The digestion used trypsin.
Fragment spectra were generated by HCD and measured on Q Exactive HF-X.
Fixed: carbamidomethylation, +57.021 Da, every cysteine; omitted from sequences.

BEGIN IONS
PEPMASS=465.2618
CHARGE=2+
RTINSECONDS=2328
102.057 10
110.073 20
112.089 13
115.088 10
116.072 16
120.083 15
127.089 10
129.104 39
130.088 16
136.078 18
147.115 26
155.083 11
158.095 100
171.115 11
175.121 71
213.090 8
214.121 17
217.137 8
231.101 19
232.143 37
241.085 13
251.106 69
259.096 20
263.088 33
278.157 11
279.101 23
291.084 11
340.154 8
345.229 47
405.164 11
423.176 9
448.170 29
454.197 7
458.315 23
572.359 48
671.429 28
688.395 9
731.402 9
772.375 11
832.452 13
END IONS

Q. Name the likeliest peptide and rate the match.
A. EEVNIIGR
Confidence: 99%

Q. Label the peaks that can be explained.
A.
102.057	a1
112.089	Imm-R-NH3
158.095	y1-NH3
171.115	internal-IG
175.121	y1
214.121	internal-VN
231.101	a2
232.143	y2
241.085	b2-H2O
259.096	b2
340.154	b3-H2O
345.229	y3
454.197	b4-H2O
458.315	y4
572.359	y5
671.429	y6

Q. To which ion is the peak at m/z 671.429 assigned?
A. The ion y6 gives the peak at m/z 671.429; it corresponds to the last 6 residues (VNIIGR), charge 1+.

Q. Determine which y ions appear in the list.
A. y1, y2, y3, y4, y5 and y6.

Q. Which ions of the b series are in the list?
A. b2.

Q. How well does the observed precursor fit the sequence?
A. m/z calculated: 465.2562. Resulting error: +12.1 ppm.